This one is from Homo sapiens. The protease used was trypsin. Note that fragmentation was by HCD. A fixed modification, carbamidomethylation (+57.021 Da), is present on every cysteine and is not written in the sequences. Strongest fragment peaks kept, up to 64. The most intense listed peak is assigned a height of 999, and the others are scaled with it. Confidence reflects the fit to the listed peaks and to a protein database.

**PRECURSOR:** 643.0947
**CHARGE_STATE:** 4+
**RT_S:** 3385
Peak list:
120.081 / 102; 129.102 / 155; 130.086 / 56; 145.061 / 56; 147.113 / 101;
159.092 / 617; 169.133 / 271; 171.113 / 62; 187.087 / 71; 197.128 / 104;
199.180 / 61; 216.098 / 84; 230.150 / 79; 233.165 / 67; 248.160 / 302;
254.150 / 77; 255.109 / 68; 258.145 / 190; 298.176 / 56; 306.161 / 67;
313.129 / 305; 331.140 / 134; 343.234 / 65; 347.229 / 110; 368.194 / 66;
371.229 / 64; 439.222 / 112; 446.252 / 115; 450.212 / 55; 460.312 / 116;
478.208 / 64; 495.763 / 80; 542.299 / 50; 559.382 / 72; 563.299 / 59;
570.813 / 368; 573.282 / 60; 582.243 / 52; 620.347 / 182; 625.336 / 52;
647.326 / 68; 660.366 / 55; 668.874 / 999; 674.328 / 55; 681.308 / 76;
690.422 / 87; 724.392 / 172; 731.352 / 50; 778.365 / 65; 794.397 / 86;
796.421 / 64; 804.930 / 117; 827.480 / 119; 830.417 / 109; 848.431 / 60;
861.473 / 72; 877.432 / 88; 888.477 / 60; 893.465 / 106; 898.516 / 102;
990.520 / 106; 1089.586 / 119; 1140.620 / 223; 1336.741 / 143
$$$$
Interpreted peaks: 120.081 is imm. F, 129.102 is y1-H2O, 130.086 is y1-NH3, 145.061 is b2, 147.113 is y1, 159.092 is imm. W, 169.133 is int. PV-CO, 171.113 is int. LG, 197.128 is int. PV, 216.098 is int. SQ, 230.150 is y2-H2O, 248.160 is y2, 254.150 is int. PVG, 258.145 is int. TGV, 313.129 is b3-H2O, 331.140 is b3, 347.229 is y3, 371.229 is int. LTGV, 446.252 is y13+++, 450.212 is a4, 460.312 is y4, 478.208 is b4, 542.299 is y10++, 559.382 is y5, 570.813 is y11++, 573.282 is b5-H2O, 620.347 is y12++, 660.366 is y20+++, 668.874 is y13++, 674.328 is b6-H2O, 690.422 is y6, 724.392 is y14-NH3++, 731.352 is b7-H2O, 796.421 is y16-NH3++, 804.930 is y16++, 827.480 is y7, 830.417 is b8-H2O, 848.431 is b8, 861.473 is y17++, 898.516 is y8, 1140.620 is y11, 1336.741 is y13
Call: GSWFLTGVLGSQPVGGQAHMVLVTK (99%)
Elemental formula: C117H185N31O32S; Calculated monoisotopic mass: 2568.3523 Da; Explained intensity: 79%; Protein: Vitamin K-dependent protein Z (PROZ, P22891); Organism: Homo sapiens; Measured neutral mass: 2568.350 Da